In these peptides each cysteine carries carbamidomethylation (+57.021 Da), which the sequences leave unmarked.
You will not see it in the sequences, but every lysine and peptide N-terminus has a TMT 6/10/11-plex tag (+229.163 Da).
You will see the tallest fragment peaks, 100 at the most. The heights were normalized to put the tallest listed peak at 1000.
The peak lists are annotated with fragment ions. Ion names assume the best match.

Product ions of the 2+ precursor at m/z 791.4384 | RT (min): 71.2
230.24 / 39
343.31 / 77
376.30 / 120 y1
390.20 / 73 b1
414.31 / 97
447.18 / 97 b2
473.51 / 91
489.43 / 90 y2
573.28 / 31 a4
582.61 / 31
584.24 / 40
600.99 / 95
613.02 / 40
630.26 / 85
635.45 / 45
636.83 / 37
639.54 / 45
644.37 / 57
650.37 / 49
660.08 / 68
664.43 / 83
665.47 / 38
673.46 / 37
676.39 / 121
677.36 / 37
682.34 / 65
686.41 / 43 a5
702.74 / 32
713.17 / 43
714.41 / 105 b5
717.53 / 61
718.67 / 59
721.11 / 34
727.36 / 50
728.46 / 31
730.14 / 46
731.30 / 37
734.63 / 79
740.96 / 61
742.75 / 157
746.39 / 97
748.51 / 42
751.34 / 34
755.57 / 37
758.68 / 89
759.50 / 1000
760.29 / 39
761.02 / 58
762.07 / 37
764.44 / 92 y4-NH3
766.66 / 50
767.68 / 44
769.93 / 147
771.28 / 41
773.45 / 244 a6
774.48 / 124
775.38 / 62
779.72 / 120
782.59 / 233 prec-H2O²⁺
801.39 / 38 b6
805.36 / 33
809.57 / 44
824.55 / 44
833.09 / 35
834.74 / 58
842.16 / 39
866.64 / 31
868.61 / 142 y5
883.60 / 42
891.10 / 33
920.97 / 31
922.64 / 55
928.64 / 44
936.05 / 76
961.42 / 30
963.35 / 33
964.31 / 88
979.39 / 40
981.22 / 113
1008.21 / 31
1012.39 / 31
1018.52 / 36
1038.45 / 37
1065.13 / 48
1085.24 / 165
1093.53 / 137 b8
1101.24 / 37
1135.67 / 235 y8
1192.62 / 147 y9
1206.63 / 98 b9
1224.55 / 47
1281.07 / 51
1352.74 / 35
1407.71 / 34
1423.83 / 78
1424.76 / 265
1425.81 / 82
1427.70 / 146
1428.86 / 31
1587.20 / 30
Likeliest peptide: CGPGLSYEIK (99%)
Modified residues: only the fixed ones
Formula: C65[13C]8H118N14[15N]2O20S
Calculated monoisotopic mass: 1580.8638 Da
Mass error: -1.0 ppm
Matched intensity: 24%
Cleavages seen: 6 of 9
Protein's organism: Homo sapiens
Observed mass: 1580.862 Da
Specificity: one end was not made by the enzyme
Order taken from the database: P3-L5, Y7-E8

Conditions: Source organism: Homo sapiens. Proteins were cut into peptides with trypsin. Tandem mass spectra were obtained on Orbitrap Fusion Lumos by means of CID fragmentation. The fragment scans are low resolution (about ±0.5 m/z).